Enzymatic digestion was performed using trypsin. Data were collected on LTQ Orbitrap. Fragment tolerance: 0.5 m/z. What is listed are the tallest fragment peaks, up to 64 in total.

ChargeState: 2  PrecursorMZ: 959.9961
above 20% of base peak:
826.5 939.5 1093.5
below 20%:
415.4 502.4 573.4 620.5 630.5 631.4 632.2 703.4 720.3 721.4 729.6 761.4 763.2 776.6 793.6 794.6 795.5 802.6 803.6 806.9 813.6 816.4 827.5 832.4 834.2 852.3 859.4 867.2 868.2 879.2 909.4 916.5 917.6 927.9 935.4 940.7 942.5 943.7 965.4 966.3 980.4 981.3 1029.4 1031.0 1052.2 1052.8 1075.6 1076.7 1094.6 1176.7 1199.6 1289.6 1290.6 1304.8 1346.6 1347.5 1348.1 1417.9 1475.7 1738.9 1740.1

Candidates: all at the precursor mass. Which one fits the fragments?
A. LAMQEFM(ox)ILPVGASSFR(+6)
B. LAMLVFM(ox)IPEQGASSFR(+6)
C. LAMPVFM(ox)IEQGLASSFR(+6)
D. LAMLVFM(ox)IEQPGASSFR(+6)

A (LAMQEFM(ox)ILPVGASSFR(+6)).

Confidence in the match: confident
Peak assignments:
826.5,y8
1093.5,b9
939.5,y9
630.5,y6
827.5,y8 M+1
980.4,b8
1289.6,b11
1094.6,b9 M+1
1417.9,b13
502.4,y4
1076.7,b9-17
868.2,y15^2
940.7,y9 M+1
1075.6,b9-18
1052.8,y10
981.3,b8 M+1
1199.6,y11
1475.7,y13
1290.6,b11 M+1
720.3,b6
1738.9,b16
631.4,y6 M+1
1740.1,b16 M+1
721.4,b6 M+1